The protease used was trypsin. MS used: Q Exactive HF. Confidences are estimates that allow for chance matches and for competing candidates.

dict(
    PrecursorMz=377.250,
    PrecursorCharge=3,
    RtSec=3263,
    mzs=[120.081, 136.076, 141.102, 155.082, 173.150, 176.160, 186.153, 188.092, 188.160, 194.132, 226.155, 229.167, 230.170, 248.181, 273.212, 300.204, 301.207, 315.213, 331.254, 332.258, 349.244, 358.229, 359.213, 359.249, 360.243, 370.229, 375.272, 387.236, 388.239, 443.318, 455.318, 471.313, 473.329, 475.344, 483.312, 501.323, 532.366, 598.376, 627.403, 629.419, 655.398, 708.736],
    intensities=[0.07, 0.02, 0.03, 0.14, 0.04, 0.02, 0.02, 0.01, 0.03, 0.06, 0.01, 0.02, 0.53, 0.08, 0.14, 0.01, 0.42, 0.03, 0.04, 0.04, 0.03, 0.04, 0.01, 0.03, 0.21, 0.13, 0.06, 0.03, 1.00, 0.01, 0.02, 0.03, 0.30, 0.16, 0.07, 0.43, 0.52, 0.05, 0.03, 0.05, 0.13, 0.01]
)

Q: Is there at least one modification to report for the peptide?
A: Yes, record a TMT 6/10/11-plex tag on the N-terminus and a TMT 6/10/11-plex tag on K7.

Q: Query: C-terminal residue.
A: Residue: lysine (K).

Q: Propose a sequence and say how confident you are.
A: [TMT6plex]-ASLPGVK[TMT6plex] (prob. 0.99)

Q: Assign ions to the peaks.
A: 155.08 PG internal | 230.17 cleaved tag | 273.21 a(1) | 301.21 b(1) | 315.21 y(4)++ | 359.25 y(1)-NH3 | 360.24 a(2) | 370.23 b(2)-H2O | 388.24 b(2) | 473.33 a(3) | 475.34 y(2) | 483.31 b(3)-H2O | 501.32 b(3) | 532.37 y(3) | 598.38 b(4) | 627.40 a(5) | 629.42 y(4) | 655.40 b(5)

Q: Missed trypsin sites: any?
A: No.

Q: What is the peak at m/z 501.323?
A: That peak, m/z 501.323, is b(3): the first 3 residues (ASL), charge 1+.

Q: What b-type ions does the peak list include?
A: b1, b2, b3, b4 and b5.